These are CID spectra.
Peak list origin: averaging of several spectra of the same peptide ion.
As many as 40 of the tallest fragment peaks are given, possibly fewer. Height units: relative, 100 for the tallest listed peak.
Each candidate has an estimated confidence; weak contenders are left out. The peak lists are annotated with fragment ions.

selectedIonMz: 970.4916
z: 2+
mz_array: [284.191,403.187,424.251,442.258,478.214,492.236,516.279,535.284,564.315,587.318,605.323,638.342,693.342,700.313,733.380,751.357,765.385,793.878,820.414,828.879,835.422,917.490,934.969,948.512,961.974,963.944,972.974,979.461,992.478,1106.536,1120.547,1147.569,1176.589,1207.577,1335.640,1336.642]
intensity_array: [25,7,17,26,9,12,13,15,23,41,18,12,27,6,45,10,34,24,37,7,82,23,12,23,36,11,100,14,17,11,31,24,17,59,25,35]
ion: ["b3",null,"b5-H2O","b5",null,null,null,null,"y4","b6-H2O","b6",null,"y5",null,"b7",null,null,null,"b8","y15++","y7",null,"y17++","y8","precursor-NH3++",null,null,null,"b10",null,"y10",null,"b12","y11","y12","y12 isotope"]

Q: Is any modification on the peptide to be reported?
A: No modifications to list.

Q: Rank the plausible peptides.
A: AVLASYQSGDIAAEFIER
How sure: confident

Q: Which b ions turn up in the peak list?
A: b3, b5, b6, b7, b8, b10 and b12.